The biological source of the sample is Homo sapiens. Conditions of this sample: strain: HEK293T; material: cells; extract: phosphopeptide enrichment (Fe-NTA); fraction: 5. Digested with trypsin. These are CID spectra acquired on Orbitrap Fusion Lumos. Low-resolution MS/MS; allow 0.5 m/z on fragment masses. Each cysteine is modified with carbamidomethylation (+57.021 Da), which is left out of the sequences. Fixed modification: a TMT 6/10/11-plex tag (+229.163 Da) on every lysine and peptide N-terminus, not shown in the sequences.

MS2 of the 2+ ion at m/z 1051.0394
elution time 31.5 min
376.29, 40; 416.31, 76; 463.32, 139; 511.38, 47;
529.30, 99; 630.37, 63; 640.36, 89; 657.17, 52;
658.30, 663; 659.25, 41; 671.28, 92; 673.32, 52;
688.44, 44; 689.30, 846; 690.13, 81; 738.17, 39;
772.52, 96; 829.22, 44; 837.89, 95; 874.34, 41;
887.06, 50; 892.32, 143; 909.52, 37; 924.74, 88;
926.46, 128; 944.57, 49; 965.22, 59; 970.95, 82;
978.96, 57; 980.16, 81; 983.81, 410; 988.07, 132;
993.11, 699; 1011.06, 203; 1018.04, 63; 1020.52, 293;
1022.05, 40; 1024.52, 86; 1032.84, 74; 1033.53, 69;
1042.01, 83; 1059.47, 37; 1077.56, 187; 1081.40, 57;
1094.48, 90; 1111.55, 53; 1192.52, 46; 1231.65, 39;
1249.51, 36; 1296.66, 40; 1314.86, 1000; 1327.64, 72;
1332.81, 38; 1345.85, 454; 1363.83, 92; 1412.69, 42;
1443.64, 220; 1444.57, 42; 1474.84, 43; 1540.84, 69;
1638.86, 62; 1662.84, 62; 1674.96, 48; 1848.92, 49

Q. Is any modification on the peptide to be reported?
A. Yes, the peptide is modified: phosphorylation on T11.

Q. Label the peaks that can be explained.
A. y1 +K (376.29); y2 +S (463.32); y4 +PE (689.30); y7 +PGT(ph) (1024.52); y8 +G (1081.40); y11 +PHQ (1443.64); y14²⁺ +SLE (887.06); b2 +VS (416.31); b3 +L (529.30); b4 +E (658.30); b6 +PH (892.32); b7 +Q (1020.52); b8 +G (1077.56); b10 +PG (1231.65); b11 +T(ph) (1412.69); b13 +PE (1638.86); y4-H2O (671.28); y5-H3PO4 (772.52); y6-H2O (909.52); y7-H3PO4 (926.46); y9-H3PO4 (1111.55); y9-NH3 (1192.52); y11-H3PO4 (1345.85); y11-H3PO4²⁺ (673.32); y12-H3PO4 (1474.84); y14-H3PO4 (1674.96); y14-H3PO4²⁺ (837.89); b3-H2O (511.38); b4-H2O (640.36); b6-H2O (874.34); b8-H2O (1059.47); b13-H3PO4 (1540.84); a4 (630.37); p-H2O²⁺ (1042.01); b4 13C (659.25); y4 13C (690.13); y11 13C (1444.57)

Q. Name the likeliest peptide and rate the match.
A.
- VSLEPHQGPGT(ph)PESK (prob. 0.99)

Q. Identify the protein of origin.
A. Nuclear mitotic apparatus protein 1 (NUMA1, Q14980), residues 1990 to 2004.

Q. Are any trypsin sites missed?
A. The peptide contains none.